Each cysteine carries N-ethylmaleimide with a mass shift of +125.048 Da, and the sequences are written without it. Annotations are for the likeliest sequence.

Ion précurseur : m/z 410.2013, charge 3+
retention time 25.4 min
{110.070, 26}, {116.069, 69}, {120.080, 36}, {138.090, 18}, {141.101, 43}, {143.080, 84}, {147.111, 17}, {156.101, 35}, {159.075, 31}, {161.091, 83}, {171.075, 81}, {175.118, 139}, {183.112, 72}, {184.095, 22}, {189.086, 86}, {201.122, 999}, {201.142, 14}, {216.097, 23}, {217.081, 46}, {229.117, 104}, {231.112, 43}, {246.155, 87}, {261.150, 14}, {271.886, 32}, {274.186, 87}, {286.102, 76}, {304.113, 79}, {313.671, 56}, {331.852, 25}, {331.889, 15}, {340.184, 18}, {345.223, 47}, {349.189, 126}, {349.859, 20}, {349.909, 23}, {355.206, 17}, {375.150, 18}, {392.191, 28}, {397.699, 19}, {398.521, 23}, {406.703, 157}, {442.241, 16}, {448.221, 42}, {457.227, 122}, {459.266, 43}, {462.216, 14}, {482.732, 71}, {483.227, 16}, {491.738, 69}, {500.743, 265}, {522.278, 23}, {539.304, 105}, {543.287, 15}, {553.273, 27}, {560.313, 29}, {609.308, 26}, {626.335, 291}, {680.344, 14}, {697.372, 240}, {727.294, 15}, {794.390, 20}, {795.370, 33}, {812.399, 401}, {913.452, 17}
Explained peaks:
175.118  y1
274.186  y2
539.304  y4
626.335  y5
313.671  y5(2+)
697.372  y6
349.189  y6(2+)
812.399  y7
406.703  y7(2+)
913.452  y8
457.227  y8(2+)
500.743  y9(2+)
229.117  b2
522.278  y4-NH3
609.308  y5-NH3
680.344  y6-NH3
340.184  y6-H2O(2+)
794.390  y7-H2O
795.370  y7-NH3
397.699  y7-H2O(2+)
448.221  y8-H2O(2+)
491.738  y9-H2O(2+)
201.122  a2
159.075  internal AS
161.091  internal ST-CO
171.075  internal ST-H2O
189.086  internal ST
216.097  internal SQ
217.081  internal TD
286.102  internal STD-H2O
304.113  internal STD
375.150  internal STDA
110.070  H immonium
ID: DLSTDASQHVR - 99%
Formula: C49H81N17O20
Calculated monoisotopic mass: 1227.5844 Da
Precursor error: -1.9 ppm
Share of listed intensity explained: 79%
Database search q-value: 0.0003
Observed mass: 1227.582 Da

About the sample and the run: The study's record names Yarrowia lipolytica and Rhodotorula toruloides. Experimental condition: strain: IFO0880; material: cells; method: label-free data-dependent acquisition, Orbitrap Fusion Lumos. Digestion protease: trypsin. The fragments were produced by HCD.